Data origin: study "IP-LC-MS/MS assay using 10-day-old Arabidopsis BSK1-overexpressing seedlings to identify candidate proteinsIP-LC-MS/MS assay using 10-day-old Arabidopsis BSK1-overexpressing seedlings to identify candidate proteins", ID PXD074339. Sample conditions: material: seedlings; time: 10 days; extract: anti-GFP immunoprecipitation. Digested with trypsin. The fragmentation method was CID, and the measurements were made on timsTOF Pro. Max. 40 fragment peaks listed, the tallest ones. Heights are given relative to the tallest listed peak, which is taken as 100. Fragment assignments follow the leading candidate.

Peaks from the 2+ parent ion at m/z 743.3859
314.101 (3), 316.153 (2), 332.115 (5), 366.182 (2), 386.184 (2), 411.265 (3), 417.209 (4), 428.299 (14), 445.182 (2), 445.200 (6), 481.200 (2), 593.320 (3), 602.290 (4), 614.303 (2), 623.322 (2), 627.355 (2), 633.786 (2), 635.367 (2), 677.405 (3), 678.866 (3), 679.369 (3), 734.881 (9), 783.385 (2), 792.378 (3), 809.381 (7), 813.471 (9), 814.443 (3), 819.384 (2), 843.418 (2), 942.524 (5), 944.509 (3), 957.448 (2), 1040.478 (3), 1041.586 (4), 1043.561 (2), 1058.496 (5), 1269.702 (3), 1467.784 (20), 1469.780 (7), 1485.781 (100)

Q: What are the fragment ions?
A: 314.101 b3-H2O; 316.153 internal-SDL; 332.115 b3; 366.182 internal-VEH; 411.265 y4-NH3; 428.299 y4; 445.200 b4; 678.866 y12^2+; 679.369 y12^2+ M+1; 734.881 precursor-NH3^2+; 813.471 y7; 942.524 y8; 957.448 b8; 1040.478 b9-H2O; 1041.586 y9; 1058.496 b9; 1269.702 y11; 1485.781 precursor

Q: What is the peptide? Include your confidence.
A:
  ESDLVEHFTPLAK (prob. 99%)

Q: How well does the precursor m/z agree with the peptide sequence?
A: With a calculated m/z of 743.3828, the error comes to +4.1 ppm.

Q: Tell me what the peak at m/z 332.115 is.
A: At m/z 332.115: b3, corresponding to the first 3 residues (ESD), charge 1+.

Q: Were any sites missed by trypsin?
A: There are none.

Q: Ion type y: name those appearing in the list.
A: y4, y7, y8, y9, y11 and y12.